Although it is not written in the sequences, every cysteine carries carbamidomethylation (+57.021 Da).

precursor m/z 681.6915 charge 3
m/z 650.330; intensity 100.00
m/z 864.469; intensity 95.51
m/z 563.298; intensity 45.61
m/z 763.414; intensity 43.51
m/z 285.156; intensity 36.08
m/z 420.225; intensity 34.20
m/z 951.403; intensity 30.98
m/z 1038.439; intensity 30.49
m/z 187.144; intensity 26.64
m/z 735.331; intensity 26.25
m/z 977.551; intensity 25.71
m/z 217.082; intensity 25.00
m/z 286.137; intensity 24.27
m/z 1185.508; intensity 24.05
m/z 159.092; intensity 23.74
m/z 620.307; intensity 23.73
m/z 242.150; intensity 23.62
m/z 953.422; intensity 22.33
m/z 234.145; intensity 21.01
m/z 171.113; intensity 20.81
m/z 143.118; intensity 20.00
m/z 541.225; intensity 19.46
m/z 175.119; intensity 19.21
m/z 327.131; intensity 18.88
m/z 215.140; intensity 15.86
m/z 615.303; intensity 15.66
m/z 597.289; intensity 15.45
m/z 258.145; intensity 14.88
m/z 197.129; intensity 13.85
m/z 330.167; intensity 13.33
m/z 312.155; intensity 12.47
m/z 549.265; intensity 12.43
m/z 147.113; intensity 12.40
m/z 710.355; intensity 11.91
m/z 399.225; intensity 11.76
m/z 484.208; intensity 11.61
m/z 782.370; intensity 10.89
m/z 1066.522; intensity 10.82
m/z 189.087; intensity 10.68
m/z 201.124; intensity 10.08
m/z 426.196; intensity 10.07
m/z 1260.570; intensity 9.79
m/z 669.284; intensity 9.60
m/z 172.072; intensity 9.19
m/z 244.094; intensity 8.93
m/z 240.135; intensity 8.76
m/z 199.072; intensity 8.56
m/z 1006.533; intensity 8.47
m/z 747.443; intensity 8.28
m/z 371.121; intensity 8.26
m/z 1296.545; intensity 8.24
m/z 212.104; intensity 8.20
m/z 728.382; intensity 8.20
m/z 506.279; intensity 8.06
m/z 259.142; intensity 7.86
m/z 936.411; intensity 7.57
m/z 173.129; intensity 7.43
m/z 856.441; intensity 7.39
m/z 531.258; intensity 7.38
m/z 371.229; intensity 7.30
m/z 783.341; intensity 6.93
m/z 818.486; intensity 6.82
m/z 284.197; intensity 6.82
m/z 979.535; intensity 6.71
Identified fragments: 143.118 [a2] | 171.113 [b2] | 173.129 [internal IS-CO] | 175.119 [y1] | 187.144 [internal IT-CO] | 197.129 [internal IT-H2O] | 201.124 [internal IS] | 212.104 [internal NP] | 215.140 [internal IT] | 240.135 [internal ISG-H2O] | 242.150 [internal QL] | 244.094 [internal DQ] | 258.145 [internal ISG] | 259.142 [y2-NH3] | 285.156 [b3] | 327.131 [internal PND] | 506.279 [y4] | 541.225 [internal PNDVD] | 563.298 [y5] | 650.330 [y6] | 669.284 [internal PNDVDQ] | 710.355 [b7] | 763.414 [y7] | 864.469 [y8] | 936.411 [b9-NH3] | 953.422 [b9] | 977.551 [y9] | 1066.522 [b10]
Candidates, best first:
1. GLNPNDVDQLITISGMVTR (very strong, 99%)
Modified residues: none
Formula: C86H147N25O30S
Calculated mass: 2042.0466 Da
Mass error: +2.9 ppm
Intensity explained: 56%
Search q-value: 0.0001
Precursor neutral mass: 2042.053 Da
Order taken from the database: G1-L2, P4-V7, D8-Q9, M16-T18

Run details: The peptides result from digestion with trypsin. Peptide fragmentation: HCD.